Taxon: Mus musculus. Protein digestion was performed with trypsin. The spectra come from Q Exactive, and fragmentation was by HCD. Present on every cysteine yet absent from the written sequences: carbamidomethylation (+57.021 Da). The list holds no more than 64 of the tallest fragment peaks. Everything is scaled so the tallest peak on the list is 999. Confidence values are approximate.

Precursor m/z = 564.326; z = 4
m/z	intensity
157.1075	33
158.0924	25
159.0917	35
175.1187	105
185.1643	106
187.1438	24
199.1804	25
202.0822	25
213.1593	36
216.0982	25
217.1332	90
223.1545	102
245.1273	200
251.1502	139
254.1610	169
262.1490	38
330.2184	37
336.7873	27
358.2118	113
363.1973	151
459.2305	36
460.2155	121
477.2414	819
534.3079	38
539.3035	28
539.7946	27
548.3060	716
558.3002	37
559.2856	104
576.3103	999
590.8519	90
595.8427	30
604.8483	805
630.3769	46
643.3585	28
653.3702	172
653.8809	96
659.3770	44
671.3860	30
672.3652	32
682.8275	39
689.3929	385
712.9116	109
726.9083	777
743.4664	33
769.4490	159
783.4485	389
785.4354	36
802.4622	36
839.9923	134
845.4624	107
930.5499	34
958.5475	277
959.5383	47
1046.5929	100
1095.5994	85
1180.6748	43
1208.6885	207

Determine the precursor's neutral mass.
In daltons, 2253.275, from (m/z − 1.00728) × 4.

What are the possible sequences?
1. RPPPPNSVIHLPFIIVNTSR - 99%

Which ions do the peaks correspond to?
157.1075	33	y1-H2O
158.0924	25	y1-NH3
159.0917	35	?
175.1187	105	y1
185.1643	106	internal VI-CO
187.1438	24	?
199.1804	25	?
202.0822	25	internal NS
213.1593	36	internal VI
216.0982	25	internal NT
217.1332	90	?
223.1545	102	internal IH-CO
245.1273	200	y2-NH3
251.1502	139	internal IH
254.1610	169	b2
262.1490	38	y2
330.2184	37	?
336.7873	27	?
358.2118	113	internal LPF
363.1973	151	y3
459.2305	36	y4-H2O
460.2155	121	y4-NH3
477.2414	819	y4
534.3079	38	?
539.3035	28	b10-H2O++
539.7946	27	b10-NH3++
548.3060	716	b10++
558.3002	37	y5-H2O
559.2856	104	y5-NH3
576.3103	999	y5
590.8519	90	?
595.8427	30	b11-H2O++
604.8483	805	b11++
630.3769	46	?
643.3585	28	?
653.3702	172	b12++
653.8809	96	?
659.3770	44	?
671.3860	30	y6-H2O
672.3652	32	y6-NH3
682.8275	39	?
689.3929	385	y6
712.9116	109	?
726.9083	777	b13++
743.4664	33	?
769.4490	159	?
783.4485	389	b14++
785.4354	36	?
802.4622	36	?
839.9923	134	b15++
845.4624	107	b8
930.5499	34	a9
958.5475	277	b9
959.5383	47	?
1046.5929	100	y9
1095.5994	85	b10
1180.6748	43	?
1208.6885	207	b11

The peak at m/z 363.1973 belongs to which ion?
The annotation at m/z 363.1973 is y3, which stands for the last 3 residues (TSR), charge 1+.

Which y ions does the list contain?
y1, y2, y3, y4, y5, y6 and y9.